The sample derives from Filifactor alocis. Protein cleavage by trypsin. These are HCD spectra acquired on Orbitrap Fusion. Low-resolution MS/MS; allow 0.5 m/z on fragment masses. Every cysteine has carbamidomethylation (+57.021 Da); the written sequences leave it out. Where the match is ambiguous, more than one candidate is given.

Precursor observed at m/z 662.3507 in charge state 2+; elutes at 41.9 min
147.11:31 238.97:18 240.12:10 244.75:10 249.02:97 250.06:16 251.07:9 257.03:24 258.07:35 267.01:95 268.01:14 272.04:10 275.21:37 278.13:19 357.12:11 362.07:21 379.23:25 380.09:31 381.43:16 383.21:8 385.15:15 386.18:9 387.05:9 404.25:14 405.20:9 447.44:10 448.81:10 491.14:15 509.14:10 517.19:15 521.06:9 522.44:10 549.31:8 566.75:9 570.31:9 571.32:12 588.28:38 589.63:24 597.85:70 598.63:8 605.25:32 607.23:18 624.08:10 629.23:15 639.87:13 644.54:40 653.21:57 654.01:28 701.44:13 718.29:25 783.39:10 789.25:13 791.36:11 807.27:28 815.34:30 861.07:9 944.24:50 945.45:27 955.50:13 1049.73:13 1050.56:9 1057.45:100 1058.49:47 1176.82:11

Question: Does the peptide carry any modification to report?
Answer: No modifications to list.

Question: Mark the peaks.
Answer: 147.11 [y1 +K]; 275.21 [y2 +Q]; 517.19 [y4 +LE]; 588.28 [y5 +A]; 701.44 [y6 +I]; 815.34 [y7 +N]; 944.24 [y8 +E]; 1057.45 [y9 +L]; 597.85 [y10++ +H]; 267.01 [b2 +EH]; 380.09 [b3 +L]; 509.14 [b4 +E]; 807.27 [b7 +NIA]; 257.03 [y2-H2O]; 258.07 [y2-NH3]; 387.05 [y3-NH3]; 249.02 [b2-H2O]; 362.07 [b3-H2O]; 491.14 [b4-H2O]; 605.25 [b5-H2O]; 718.29 [b6-H2O]; 789.25 [b7-H2O]; 238.97 [a2]; 404.25 [y3 or b7++]; 653.21 [parent-H2O++]; 1058.49 [y9 iso1]

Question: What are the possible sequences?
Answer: EHLENIALEQK
How sure: 99%

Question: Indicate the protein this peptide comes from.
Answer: Phenylalanine--tRNA ligase alpha subunit (pheS, D6GSI9), residues 77 to 87.